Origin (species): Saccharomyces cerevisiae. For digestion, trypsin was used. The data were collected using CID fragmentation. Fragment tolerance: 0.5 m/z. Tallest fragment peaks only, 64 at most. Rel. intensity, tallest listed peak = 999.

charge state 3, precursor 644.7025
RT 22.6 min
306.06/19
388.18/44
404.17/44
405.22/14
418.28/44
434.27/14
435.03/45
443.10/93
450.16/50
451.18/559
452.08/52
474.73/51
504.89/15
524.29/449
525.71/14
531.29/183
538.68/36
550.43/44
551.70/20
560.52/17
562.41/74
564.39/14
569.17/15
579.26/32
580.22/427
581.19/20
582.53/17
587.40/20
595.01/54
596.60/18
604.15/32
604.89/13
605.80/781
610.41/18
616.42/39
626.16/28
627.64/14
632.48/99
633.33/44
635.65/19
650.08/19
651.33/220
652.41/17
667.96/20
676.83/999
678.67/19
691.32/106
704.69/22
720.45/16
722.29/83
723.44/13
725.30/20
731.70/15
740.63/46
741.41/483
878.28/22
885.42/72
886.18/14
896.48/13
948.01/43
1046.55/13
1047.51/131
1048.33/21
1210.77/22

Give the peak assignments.
y1 at 451.18 | y2 at 580.22 | y3 at 651.33 | y4 at 722.29 | y5 at 885.42 | y5++ at 443.10 | b1 at 404.17 | b3 at 604.15 | b7++ at 474.73 | b8 at 1047.51 | b8++ at 524.29 | b9++ at 605.80 | b11++ at 676.83 | b12++ at 741.41 | b10-H2O++ at 632.48 | b1 isotope at 405.22 | y1 isotope at 452.08 | y2 isotope at 581.19 | y3 isotope at 652.41 | y4 isotope at 723.44 | b8 isotope at 1048.33

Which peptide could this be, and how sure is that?
[+304.2054]-VSIGTDAVYAAEK[+304.2054]
Estimated probability: 99%
Other contenders: none close

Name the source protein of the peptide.
Imidazole glycerol phosphate synthase hisHF (HIS7, P33734), residues 361 to 373.